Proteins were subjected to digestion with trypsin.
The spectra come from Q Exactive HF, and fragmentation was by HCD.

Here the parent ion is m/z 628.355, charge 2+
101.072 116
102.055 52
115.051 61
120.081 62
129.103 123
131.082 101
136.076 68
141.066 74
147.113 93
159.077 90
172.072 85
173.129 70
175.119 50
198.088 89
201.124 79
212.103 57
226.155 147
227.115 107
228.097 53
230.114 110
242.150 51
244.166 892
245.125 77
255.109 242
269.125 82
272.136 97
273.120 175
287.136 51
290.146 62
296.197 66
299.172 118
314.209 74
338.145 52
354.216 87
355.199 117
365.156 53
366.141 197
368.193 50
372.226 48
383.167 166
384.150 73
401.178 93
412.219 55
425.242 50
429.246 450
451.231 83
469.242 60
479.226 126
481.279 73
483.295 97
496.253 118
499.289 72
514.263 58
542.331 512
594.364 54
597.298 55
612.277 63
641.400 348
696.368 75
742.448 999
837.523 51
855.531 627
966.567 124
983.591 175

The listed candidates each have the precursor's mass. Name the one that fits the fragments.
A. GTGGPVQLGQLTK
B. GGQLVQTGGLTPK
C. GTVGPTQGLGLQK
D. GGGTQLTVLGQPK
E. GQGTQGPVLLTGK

It's D: GGGTQLTVLGQPK. Matches among the b and y ions: 6 for A, 3 for B, 4 for C, 14 for D and 1 for E.

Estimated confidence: 0.99
Ion assignments:
* 147.113 = y1+
* 244.166 = y2+
* 372.226 = y3+
* 429.246 = y4+
* 542.331 = y5+
* 641.400 = y6+
* 742.448 = y7+
* 855.531 = y8+
* 983.591 = y9+
* 115.051 = b2+
* 172.072 = b3+
* 273.120 = b4+
* 401.178 = b5+
* 514.263 = b6+
* 129.103 = y1-H2O+
* 226.155 = y2-H2O+
* 354.216 = y3-H2O+
* 355.199 = y3-NH3+
* 412.219 = y4-NH3+
* 837.523 = y8-H2O+
* 966.567 = y9-NH3+
* 483.295 = y9-H2O++
* 255.109 = b4-H2O+
* 383.167 = b5-H2O+
* 384.150 = b5-NH3+
* 496.253 = b6-H2O+
* 597.298 = b7-H2O+
* 696.368 = b8-H2O+
* 245.125 = a4+
* 131.082 = GT-CO internal
* 141.066 = GT-H2O internal
* 159.077 = GT internal
* 173.129 = TV-CO internal
* 201.124 = TV internal
* 212.103 = TQ-H2O internal
* 230.114 = TQ internal
* 242.150 = QL internal
* 269.125 = GTQ-H2O internal
* 287.136 = GTQ internal
* 296.197 = LTV-H2O internal
* 299.172 = LGQ internal
* 314.209 = LTV internal
* 101.072 = imm. Q